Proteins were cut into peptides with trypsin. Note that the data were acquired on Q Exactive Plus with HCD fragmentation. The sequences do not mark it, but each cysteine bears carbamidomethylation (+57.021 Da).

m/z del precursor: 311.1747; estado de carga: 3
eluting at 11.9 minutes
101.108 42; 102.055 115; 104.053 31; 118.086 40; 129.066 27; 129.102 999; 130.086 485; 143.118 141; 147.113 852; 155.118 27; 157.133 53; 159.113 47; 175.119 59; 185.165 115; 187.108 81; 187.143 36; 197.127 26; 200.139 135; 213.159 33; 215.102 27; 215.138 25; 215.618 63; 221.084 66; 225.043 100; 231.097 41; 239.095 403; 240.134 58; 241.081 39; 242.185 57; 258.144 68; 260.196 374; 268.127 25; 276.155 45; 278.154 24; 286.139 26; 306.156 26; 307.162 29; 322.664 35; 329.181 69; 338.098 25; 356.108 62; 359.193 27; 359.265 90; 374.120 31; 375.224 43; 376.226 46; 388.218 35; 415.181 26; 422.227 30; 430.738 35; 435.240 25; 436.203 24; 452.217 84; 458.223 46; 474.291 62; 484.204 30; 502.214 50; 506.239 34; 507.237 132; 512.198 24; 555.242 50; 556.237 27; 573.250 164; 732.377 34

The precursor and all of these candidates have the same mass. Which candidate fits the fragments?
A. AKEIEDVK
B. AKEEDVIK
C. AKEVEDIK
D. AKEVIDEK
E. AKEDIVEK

Selected: B, AKEEDVIK. Count the b and y ions that match: 5 for A, 10 for B, 7 for C, 6 for D and 7 for E.

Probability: 99%
Peak labels: y1-H2O = 129.102, y1 = 147.113, y1-NH3 = 130.086, y2 = 260.196, b5 = 573.250, b2 = 200.139, imm(E) = 102.055, y3 = 359.265, b3 = 329.181, y4 = 474.291, EED-H2O internal = 356.108, y2-H2O = 242.185, b5-H2O = 555.242, KEED internal = 502.214, b4 = 458.223, imm(K) = 101.108, y7++ = 430.738, y6 = 732.377, EED internal = 374.120, y7-NH3++ = 422.227